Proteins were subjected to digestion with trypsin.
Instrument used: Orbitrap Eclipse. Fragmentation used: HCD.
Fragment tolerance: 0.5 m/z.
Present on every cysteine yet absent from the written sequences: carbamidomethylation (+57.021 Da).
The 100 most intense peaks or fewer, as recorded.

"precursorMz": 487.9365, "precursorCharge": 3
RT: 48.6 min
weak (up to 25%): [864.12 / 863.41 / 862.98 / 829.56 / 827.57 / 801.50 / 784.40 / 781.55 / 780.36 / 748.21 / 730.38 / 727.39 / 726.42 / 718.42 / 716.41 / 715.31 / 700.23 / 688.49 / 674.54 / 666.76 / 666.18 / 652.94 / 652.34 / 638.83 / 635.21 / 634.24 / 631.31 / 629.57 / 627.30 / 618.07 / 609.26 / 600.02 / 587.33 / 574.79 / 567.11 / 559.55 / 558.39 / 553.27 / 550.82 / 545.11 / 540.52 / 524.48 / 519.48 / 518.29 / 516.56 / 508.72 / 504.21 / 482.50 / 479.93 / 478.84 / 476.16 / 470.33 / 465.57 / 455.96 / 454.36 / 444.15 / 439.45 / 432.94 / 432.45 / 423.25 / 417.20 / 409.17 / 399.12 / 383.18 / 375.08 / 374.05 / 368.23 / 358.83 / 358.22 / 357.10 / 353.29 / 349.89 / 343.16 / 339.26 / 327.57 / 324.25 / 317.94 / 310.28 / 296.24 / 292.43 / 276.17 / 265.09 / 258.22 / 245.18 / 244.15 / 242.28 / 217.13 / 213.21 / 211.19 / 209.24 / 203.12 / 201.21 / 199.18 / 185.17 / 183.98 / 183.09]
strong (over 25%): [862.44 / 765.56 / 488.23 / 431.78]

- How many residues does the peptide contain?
  It contains 12 residues.

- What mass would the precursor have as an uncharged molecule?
  1460.788 Da, where the mass equals 3 times (m/z − 1.00728).

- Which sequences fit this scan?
  AELAQSDFLRRR
How sure: 0.90
Competing matches: none

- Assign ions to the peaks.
  b7 at 715.31, b7^2+ at 358.22, b2-H2O at 183.09, y6^2+ or b8^2+ at 431.78, y6 or b8 at 862.44

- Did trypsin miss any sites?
  2 in total, after R10 and R11.

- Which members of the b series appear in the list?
  b7.

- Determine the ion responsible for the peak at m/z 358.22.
  That peak, m/z 358.22, is b7^2+: the first 7 residues (AELAQSD), charge 2+.